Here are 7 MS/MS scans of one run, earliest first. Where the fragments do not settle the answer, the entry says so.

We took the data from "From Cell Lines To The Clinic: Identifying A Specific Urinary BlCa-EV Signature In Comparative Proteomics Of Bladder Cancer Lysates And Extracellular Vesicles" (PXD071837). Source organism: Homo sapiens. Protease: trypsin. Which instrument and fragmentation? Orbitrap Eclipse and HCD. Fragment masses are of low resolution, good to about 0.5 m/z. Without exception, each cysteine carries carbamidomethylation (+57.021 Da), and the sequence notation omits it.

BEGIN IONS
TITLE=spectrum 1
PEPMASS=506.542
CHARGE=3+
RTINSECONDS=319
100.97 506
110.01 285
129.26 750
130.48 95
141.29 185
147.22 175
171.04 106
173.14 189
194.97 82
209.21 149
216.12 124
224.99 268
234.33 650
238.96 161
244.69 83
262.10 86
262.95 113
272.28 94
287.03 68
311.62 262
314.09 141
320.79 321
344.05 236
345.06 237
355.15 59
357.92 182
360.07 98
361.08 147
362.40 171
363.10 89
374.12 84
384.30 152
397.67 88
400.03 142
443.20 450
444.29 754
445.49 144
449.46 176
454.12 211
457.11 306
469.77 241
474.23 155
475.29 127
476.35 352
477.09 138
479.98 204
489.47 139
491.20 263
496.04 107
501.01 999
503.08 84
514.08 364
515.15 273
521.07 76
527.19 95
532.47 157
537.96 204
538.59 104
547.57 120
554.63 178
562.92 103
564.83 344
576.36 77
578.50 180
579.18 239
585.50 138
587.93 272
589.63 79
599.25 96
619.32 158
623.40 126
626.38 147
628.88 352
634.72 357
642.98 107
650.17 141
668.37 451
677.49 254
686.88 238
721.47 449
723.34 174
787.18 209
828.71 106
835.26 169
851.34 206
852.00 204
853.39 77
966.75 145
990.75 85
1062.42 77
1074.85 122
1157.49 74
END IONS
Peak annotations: 147.22: y1 | 234.33: y2 | 362.40: y3 | 491.20: y4 | 721.47: y6 | 537.96: y9^2 | 272.28: b2 | 444.29: b4 | 668.37: b6 | 457.11: b8^2 | 514.08: b9^2 | 579.18: b10^2 | 642.98: b11^2 | 129.26: a1 or y1-H2O | 501.01: parent-H2O^3 | 110.01: imm. H | 445.49: b4+i
Best hit: RN(deam)GDSHEDDEQSK
P(correct): 0.98
Next best: nothing close

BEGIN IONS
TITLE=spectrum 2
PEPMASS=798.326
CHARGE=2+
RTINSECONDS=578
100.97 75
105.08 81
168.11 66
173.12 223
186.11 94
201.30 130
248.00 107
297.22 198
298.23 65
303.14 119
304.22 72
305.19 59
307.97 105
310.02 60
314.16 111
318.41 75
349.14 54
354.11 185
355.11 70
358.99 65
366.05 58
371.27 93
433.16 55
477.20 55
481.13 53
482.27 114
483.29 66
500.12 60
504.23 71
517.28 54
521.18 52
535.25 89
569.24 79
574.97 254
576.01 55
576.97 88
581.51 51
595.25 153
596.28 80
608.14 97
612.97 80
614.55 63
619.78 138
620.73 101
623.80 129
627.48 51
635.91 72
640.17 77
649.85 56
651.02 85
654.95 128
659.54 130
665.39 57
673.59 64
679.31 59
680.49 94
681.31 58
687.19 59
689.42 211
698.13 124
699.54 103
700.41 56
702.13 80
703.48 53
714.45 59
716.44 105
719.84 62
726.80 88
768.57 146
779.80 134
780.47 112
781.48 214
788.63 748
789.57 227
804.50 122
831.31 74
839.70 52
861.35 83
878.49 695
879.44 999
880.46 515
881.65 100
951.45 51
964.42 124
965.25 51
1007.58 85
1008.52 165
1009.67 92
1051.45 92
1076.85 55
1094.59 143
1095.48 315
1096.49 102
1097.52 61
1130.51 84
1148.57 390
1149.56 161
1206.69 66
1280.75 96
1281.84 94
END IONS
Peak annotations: 318.41: y3 | 433.16: y4 | 504.23: y5 | 689.42: y7 | 804.50: y8 | 1051.45: y10 | 1148.57: y11 | 574.97: y11^2 | 654.95: y12^2 | 201.30: b2 | 1130.51: y11-H2O | 173.12: a2 | 517.28: a5 | 879.44: a8 | 964.42: y9 or b9 | 1149.56: y11+i
Best hit: SISCPSCN(deam)GQADGNK
P(correct): 0.99
Next best: nothing close

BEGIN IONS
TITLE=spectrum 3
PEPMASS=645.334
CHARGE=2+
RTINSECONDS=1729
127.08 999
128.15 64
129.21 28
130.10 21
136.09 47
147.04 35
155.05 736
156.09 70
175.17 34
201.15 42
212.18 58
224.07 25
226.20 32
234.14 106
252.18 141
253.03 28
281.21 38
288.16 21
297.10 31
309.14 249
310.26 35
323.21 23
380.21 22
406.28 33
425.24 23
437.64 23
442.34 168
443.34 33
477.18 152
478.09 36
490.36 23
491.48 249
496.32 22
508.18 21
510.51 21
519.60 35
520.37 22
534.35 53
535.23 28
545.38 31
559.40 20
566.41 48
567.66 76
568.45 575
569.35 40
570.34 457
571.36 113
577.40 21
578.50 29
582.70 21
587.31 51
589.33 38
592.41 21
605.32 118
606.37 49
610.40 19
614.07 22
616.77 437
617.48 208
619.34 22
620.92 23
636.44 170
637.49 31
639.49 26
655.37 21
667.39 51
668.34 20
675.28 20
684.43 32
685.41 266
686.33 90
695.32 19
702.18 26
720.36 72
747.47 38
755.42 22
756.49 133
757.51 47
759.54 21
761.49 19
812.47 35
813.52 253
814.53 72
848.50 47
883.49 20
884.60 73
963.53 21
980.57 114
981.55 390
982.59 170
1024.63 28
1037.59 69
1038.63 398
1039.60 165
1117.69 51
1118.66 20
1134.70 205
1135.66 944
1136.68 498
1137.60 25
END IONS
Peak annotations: 175.17: y1 | 288.16: y2 | 442.34: y4 | 570.34: y6 | 685.41: y7 | 756.49: y8 | 813.52: y9 | 884.60: y10 | 981.55: y11 | 491.48: y11^2 | 1038.63: y12 | 1135.66: y13 | 568.45: y13^2 | 616.77: y14^2 | 155.05: b2 | 252.18: b3 | 309.14: b4 | 406.28: b5 | 477.18: b6 | 534.35: b7 | 605.32: b8 | 720.36: b9 | 848.50: b11 | 496.32: y5-NH3 | 667.39: y7-H2O | 963.53: y11-H2O | 234.14: b3-H2O | 587.31: b8-H2O | 127.08: a2 | 281.21: a4 | 636.44: parent-H2O^2 | 443.34: y4+i | 478.09: b6+i | 571.36: y6+i | 606.37: b8+i | 686.33: y7+i | 757.51: y8+i | 814.53: y9+i | 982.59: y11+i | 1039.60: y12+i | 1136.68: y13+i
Best hit: GPPGPAGAN(deam)GAPGLR
P(correct): 0.99
Next best: nothing close

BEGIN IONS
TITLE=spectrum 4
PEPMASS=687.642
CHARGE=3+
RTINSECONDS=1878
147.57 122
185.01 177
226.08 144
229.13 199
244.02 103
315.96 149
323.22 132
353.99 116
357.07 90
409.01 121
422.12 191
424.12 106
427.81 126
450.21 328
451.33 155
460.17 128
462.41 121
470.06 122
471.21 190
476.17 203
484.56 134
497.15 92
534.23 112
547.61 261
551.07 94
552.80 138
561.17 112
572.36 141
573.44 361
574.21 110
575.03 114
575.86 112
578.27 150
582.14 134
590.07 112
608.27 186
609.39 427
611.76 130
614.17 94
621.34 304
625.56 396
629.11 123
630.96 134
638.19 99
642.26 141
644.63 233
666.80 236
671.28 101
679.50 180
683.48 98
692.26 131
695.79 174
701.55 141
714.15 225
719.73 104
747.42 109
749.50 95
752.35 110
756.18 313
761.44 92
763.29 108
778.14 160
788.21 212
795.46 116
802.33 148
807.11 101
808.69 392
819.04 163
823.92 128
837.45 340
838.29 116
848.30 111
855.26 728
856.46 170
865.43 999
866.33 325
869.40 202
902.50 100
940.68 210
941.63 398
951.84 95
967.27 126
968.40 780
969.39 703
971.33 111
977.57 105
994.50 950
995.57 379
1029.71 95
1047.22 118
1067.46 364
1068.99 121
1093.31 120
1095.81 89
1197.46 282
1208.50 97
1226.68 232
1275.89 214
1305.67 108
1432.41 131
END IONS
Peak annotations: 450.21: y4 | 608.27: y6 | 865.43: y9 | 994.50: y10 | 185.01: b2 | 582.14: b5 | 855.26: b8 | 968.40: b9 | 1067.46: b10 | 692.26: b13^2 | 756.18: b15^2 | 226.08: b4^2 or y4^2 | 534.23: b10^2 or y5-NH3 | 866.33: y9+i | 995.57: y10+i
Best hit: PSHEMTDGLVEGEAGTSSEK
P(correct): 0.99
Next best: nothing close

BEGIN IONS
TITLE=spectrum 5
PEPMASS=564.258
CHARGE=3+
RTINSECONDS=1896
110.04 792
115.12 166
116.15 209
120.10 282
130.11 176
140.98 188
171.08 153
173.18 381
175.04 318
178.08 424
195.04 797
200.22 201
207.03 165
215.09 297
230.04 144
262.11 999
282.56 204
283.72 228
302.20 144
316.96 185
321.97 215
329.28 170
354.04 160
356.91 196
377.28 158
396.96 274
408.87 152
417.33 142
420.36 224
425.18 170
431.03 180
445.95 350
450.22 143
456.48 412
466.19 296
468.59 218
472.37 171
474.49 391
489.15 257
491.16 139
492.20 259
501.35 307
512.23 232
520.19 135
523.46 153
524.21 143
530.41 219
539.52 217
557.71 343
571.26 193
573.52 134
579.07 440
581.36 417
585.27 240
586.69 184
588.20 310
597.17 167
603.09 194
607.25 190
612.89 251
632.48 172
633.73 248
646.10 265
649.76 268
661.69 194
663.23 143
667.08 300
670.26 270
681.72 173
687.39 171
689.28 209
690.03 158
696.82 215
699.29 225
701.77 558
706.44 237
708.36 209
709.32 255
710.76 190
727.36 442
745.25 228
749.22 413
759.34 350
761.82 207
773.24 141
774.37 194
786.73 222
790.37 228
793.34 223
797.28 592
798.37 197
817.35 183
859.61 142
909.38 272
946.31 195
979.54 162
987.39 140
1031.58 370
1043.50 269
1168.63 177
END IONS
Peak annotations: 175.04: y1 | 262.11: y2 | 492.20: y4 | 579.07: y5 | 797.28: y7 | 670.26: y12^2 | 749.22: y14^2 | 817.35: y15^2 | 195.04: b2 | 110.04: imm. H | 120.10: imm. F | 798.37: y7+i
Best hit: GHSAAVHSFAFSN(deam)DSR
P(correct): 0.95
Next best: nothing close

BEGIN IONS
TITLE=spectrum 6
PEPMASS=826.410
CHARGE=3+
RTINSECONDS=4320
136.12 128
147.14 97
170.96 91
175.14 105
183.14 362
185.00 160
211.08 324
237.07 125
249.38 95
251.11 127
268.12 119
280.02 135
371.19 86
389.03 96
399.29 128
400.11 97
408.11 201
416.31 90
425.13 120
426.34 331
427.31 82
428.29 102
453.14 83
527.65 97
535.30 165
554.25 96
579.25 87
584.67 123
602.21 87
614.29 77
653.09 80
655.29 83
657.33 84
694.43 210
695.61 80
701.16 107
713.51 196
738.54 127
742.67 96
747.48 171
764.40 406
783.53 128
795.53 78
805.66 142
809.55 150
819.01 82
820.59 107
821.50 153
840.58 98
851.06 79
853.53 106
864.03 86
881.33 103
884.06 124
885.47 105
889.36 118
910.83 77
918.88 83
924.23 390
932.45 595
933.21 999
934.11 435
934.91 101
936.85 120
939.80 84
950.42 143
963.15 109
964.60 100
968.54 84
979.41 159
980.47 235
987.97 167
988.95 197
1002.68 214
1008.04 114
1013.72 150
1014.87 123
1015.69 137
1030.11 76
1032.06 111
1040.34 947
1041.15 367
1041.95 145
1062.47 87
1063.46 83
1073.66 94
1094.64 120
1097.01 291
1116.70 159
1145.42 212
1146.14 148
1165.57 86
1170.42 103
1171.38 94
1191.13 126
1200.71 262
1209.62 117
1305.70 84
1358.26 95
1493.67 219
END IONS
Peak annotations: 147.14: y1 | 416.31: y3 | 694.43: y5 | 809.55: y6 | 979.41: y8 | 1209.62: y10 | 1493.67: y13 | 747.48: y13^2 | 840.58: y15^2 | 884.06: y16^2 | 932.45: y17^2 | 1040.34: y19^2 | 614.29: b6 | 170.96: b2-H2O | 268.12: b3-H2O | 399.29: b4 or y3-NH3 | 820.59: parent-H2O^3 | 136.12: imm. Y | 695.61: y5+i
Best hit: STPLSQPSAN(deam)GVQTEGLDYDRLK
P(correct): 0.99
Next best: nothing close

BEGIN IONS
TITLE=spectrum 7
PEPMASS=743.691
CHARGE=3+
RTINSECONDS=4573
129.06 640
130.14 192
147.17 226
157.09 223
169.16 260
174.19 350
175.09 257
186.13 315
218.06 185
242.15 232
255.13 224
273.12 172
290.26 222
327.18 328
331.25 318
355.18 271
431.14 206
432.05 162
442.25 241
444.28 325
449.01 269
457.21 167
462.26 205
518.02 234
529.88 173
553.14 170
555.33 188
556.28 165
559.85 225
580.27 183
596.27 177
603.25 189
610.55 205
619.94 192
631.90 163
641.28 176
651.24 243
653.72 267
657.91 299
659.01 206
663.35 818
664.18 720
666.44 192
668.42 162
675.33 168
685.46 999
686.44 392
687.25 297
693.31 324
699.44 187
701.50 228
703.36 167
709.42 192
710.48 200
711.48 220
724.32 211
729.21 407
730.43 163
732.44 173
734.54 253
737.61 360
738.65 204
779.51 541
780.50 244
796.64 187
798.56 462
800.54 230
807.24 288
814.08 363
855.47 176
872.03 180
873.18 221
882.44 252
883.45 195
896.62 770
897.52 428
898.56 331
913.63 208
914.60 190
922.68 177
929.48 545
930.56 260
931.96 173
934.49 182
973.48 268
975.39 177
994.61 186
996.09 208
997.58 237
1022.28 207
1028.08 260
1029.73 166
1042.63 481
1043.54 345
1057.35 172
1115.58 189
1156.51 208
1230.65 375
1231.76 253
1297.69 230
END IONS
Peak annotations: 147.17: y1 | 355.18: y3 | 442.25: y4 | 555.33: y5 | 896.62: y8 | 449.01: y8^2 | 997.58: y9 | 1297.69: y12 | 807.24: y15^2 | 929.48: y17^2 | 186.13: b2 | 273.12: b3 | 553.14: b11^2 | 973.48: b19^2 | 129.06: y1-H2O | 668.42: y6-H2O | 255.13: b3-H2O | 897.52: y8+i
Best hit: GQSVNMTDVN(deam)GQTPLMLSAHK
P(correct): 0.80
Next best: GQSVN(deam)MTDVNGQTPLMLSAHK (0.05); GQSVNMTDVNGQ(deam)TPLMLSAHK (0.05)
Positional isomers that this scan does not fully resolve.